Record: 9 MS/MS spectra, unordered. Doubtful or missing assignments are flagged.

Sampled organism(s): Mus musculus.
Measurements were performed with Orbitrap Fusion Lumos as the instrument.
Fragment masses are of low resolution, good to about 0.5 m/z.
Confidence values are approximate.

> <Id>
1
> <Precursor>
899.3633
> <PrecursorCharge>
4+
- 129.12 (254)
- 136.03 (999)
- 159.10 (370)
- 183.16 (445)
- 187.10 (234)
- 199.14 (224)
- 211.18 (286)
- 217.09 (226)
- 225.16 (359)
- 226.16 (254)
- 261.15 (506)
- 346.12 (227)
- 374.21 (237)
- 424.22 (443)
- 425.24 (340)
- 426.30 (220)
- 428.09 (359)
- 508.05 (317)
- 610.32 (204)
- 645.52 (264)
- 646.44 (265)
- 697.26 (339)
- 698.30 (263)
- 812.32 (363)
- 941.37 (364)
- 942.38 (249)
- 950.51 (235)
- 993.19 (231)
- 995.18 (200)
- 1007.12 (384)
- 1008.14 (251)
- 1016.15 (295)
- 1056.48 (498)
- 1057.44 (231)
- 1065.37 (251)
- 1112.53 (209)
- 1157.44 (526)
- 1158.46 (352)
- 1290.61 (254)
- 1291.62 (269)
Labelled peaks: nothing assigned
Best candidate: unknown

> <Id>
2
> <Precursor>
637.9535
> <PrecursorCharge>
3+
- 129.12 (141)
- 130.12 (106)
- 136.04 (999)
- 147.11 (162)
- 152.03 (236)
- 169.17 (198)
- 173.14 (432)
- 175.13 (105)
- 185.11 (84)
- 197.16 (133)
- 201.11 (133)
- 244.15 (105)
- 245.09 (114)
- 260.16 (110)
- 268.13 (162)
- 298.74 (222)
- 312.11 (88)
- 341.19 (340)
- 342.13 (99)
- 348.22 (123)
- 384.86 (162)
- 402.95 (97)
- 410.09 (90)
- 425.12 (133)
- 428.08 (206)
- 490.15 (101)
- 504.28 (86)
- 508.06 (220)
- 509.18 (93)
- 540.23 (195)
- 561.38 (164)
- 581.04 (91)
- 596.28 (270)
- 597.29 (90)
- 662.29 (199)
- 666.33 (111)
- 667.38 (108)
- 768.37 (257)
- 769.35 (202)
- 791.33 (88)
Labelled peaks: nothing assigned
Best candidate: unidentified

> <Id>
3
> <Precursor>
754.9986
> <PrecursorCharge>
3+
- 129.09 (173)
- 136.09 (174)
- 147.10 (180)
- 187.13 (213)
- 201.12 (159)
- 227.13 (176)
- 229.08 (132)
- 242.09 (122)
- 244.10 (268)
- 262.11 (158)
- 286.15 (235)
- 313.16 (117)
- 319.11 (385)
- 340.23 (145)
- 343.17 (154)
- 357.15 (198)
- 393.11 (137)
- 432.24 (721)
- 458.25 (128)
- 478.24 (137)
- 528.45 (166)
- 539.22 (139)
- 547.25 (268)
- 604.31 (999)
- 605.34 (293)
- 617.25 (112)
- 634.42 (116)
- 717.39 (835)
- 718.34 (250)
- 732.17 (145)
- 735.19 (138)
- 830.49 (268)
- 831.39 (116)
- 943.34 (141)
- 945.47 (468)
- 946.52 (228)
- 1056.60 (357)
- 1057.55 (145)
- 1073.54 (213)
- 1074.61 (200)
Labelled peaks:
y1-H2O	129.09
y1	147.10
b3-H3PO4 or y2-H2O	244.10
y2	262.11
y3	319.11
y4	432.24
y10-H2O^2	528.45
b9^2	539.22
y5	547.25
y6	604.31
y6 13C	605.34
y7	717.39
y7 13C	718.34
b6	735.19
y8	830.49
y8 13C	831.39
y9	945.47
y9 13C	946.52
y10	1073.54
Best candidate: SS[+79.9663]SS[+79.9663]PELQTLQDILGDLGDK
Match probability: 30%
Could also be: SSS[+79.9663]S[+79.9663]PELQTLQDILGDLGDK - 25%; S[+79.9663]SSS[+79.9663]PELQTLQDILGDLGDK - 25%
Protein: Tuberin (Tsc2, Q61037)
Taxon: Mus musculus

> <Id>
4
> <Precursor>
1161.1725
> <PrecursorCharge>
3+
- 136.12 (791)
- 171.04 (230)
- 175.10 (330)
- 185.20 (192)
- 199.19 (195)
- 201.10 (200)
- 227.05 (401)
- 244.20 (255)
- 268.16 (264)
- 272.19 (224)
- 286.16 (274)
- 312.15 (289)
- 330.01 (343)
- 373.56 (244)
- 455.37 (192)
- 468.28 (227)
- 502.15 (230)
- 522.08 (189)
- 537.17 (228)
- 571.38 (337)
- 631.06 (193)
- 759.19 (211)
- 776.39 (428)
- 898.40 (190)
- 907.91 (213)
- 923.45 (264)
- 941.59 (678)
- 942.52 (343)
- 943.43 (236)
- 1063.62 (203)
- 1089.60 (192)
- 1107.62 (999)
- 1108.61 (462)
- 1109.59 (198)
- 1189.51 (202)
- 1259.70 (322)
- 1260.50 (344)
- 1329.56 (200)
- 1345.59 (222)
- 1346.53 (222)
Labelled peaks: nothing assigned
Best candidate: not identified

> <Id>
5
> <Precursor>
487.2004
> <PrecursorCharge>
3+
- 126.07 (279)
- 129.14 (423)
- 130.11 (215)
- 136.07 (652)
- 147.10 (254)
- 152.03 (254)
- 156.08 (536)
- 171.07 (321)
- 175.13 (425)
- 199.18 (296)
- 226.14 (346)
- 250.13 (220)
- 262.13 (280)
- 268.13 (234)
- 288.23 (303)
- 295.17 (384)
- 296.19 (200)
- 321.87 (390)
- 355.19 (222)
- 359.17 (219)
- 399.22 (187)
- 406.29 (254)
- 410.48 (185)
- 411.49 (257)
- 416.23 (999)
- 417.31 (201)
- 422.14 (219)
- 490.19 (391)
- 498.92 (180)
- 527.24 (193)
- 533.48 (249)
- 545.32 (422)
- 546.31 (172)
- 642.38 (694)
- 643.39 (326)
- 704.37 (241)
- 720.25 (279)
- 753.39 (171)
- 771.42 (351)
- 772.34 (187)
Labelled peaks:
y1	175.13
b2-H3PO4	199.18
y2	288.23
y5^2	321.87
y3-NH3	399.22
y3	416.23
y3 13C	417.31
y8^2	498.92
y4-H2O	527.24
y9-H3PO4^2	533.48
y4	545.32
y4 13C	546.31
y5	642.38
b6-H3PO4	720.25
y6-H2O	753.39
y6	771.42
y6 13C	772.34
Best candidate: S[+79.9663]ES[+79.9663]PKEPEQLR
Match probability: 99%
Could also be: -
Formula: C54H92N16O27P2
Intensity explained: 45%
Protein: Heterogeneous nuclear ribonucleoprotein A1 (Hnrnpa1, P49312)
Taxon: Mus musculus

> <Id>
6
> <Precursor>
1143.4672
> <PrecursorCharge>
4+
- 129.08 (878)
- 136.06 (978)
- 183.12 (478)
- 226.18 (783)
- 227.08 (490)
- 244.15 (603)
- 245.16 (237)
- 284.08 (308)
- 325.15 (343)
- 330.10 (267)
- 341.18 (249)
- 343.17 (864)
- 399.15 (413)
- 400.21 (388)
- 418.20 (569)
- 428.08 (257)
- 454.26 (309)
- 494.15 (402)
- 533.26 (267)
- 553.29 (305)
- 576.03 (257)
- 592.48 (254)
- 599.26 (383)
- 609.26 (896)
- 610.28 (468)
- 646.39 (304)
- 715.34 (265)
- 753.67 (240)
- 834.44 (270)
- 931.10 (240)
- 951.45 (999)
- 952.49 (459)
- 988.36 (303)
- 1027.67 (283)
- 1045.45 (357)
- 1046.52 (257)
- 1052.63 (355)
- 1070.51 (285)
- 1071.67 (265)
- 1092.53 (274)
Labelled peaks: nothing assigned
Best candidate: no reliable match

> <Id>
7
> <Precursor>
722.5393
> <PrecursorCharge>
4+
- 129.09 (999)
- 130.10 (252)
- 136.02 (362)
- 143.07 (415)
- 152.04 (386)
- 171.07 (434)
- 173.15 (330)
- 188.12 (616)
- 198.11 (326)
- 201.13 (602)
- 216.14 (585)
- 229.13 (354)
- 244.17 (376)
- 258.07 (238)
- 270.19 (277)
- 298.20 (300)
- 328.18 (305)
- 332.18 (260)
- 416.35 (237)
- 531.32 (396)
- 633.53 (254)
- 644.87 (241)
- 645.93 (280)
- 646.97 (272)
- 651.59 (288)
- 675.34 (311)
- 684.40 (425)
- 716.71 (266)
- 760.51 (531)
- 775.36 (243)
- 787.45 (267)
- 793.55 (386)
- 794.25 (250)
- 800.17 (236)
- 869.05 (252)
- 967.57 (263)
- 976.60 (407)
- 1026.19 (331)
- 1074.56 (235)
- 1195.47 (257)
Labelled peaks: nothing assigned
Best candidate: not identified

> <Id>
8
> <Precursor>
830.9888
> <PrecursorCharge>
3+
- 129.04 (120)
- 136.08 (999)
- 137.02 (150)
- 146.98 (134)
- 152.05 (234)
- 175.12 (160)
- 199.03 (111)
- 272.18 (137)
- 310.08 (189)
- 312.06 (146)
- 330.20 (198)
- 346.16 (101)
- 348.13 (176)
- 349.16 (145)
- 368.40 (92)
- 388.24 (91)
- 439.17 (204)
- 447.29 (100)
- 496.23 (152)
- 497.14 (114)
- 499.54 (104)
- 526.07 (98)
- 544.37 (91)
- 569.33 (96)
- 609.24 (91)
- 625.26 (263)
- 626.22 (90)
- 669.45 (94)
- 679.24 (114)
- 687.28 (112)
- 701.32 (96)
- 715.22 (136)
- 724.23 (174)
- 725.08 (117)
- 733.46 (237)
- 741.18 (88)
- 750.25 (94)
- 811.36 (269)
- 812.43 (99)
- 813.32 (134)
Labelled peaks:
y1	175.12
b3	310.08
y3	349.16
b4	439.17
y4	496.23
b11-H3PO4^2	569.33
a6 or b11-H2O^2	609.24
y5	625.26
y5 13C	626.22
y6 or b13-H2O^2	724.23
b13^2	733.46
y7	811.36
y7 13C	812.43
Best candidate: GDHEPTS[+79.9663]TQDSDDSQSVEFSSR
Match probability: 25%
Could also be: GDHEPTSTQDS[+79.9663]DDSQSVEFSSR - 25%; GDHEPTSTQDSDDS[+79.9663]QSVEFSSR - 15%; GDHEPT[+79.9663]STQDSDDSQSVEFSSR - 15%
Protein: Dentin matrix acidic phosphoprotein 1 (Dmp1, O55188)
Taxon: Mus musculus

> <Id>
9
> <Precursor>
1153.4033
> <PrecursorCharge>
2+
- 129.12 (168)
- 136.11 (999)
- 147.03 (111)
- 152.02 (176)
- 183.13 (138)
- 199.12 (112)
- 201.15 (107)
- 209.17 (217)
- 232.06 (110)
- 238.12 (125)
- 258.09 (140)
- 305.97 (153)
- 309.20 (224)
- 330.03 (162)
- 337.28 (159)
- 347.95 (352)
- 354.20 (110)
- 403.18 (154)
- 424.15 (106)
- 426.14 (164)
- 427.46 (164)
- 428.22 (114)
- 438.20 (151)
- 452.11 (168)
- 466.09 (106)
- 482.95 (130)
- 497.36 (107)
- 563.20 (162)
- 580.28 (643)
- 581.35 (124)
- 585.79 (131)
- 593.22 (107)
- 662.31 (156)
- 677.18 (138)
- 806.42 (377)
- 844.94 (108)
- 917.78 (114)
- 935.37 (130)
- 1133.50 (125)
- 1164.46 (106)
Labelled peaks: nothing assigned
Best candidate: no confident match